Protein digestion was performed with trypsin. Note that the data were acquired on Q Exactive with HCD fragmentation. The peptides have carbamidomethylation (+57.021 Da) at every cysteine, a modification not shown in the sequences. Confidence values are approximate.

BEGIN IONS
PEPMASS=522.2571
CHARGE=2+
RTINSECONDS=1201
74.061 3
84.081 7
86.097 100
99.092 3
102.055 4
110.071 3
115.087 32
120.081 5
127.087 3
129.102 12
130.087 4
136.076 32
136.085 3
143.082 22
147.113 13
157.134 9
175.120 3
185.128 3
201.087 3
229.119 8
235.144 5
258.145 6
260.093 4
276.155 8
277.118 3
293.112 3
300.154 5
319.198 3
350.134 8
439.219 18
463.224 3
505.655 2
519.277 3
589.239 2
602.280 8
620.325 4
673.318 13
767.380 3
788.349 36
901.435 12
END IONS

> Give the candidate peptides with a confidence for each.
AAIDAYYEK (very high, 99%)

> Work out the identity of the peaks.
{"y1": 147.113, "y2": 276.155, "y3": 439.219, "y4": 602.280, "y5": 673.318, "y6": 788.349, "y7": 901.435, "b2": 143.082, "y1-H2O": 129.102, "y1-NH3": 130.087, "y2-H2O": 258.145, "a2": 115.087, "AI-CO internal": 157.134, "AI internal": 185.128, "ID internal": 229.119, "YE internal": 293.112, "AID internal": 300.154, "DAY internal": 350.134, "imm(K-NH3)": 84.081, "imm(L/I)": 86.097, "imm(E)": 102.055, "imm(Y)": 136.076}

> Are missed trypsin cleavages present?
Missed cleavages: none.

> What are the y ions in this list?
y1, y2, y3, y4, y5, y6 and y7.